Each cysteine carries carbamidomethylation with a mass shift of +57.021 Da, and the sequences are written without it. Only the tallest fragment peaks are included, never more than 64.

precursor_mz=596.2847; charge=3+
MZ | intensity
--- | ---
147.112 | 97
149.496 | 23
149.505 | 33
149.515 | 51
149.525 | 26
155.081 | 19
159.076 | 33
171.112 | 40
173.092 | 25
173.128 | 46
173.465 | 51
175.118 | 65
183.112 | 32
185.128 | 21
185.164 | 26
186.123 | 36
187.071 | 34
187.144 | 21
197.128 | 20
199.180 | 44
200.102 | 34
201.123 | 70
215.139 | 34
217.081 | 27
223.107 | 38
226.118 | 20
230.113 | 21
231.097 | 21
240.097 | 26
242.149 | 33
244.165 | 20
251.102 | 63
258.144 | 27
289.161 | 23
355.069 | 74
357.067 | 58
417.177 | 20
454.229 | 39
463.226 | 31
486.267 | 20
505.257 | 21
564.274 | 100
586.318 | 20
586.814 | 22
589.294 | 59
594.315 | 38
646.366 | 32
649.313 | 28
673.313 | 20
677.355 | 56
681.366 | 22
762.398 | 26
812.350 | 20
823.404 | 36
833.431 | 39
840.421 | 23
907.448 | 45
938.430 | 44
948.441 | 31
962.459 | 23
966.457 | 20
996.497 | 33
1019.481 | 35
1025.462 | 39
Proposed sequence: GKTEIGSNCYITNSSR (prob. 90%)
PTMs: only the fixed ones; Calculated mass: 1785.8316 Da; Mass error: +0.4 ppm; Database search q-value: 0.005; Measured neutral mass: 1785.832 Da
Fragment matches: 175.118 y(1) | 463.226 y(4) | 564.274 y(5) | 677.355 y(6) | 840.421 y(7) | 186.123 b(2) | 586.318 b(6)

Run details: The enzyme used for digestion was trypsin. Instrument: Orbitrap Fusion; fragmentation: HCD.